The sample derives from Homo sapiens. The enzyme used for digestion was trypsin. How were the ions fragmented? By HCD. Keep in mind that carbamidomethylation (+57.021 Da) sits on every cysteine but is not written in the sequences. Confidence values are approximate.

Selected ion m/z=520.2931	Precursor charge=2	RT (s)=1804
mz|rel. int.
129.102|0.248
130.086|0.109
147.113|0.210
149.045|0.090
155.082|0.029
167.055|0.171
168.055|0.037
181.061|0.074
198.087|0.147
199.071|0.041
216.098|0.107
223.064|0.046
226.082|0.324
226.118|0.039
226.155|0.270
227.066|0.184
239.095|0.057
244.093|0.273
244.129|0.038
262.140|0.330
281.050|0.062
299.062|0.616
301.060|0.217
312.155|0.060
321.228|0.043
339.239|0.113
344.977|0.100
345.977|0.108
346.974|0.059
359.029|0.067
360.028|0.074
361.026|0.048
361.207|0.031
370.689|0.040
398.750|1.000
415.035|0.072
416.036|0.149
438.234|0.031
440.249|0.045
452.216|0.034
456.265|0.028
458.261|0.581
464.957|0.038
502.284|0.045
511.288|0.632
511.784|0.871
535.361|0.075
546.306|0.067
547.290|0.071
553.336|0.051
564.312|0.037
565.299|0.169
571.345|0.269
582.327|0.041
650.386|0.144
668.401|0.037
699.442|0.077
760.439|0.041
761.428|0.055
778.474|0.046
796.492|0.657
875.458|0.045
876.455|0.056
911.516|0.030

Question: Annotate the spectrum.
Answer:
mz,ion
147.11,y1 +K
262.14,y2 +D
361.21,y3 +V
458.26,y4 +P
571.35,y5 +L
699.44,y6 +K
796.49,y7 +P
398.75,y7^2
911.52,y8 +D
456.27,y8^2
244.09,b2 +QD
582.33,b5 +PKL
129.10,y1-H2O
130.09,y1-NH3
244.13,y2-H2O
440.25,y4-H2O
553.34,y5-H2O
226.08,b2-H2O
227.07,b2-NH3
452.22,b4-NH3
226.12,b4-H2O^2
564.31,b5-H2O
565.30,b5-NH3
760.44,b7-H2O
875.46,b8-H2O
438.23,b8-H2O^2
216.10,a2
511.29,precursor-H2O^2
511.78,precursor-NH3^2
226.16,internal PK
312.16,internal PVD
339.24,internal PKL
535.36,internal PKLPV
650.39,internal PKLPVD

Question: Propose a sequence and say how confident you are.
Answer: QDPKLPVDK
Conf.: secure

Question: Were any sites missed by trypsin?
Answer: 1 found, after K4.

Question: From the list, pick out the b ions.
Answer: b2 and b5.

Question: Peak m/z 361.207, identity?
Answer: It is y3 at m/z 361.207: the last 3 residues (VDK), charge 1+.

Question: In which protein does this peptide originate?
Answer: ADP-ribosylation factor-binding protein GGA2 (GGA2, Q9UJY4), residues 163 to 171.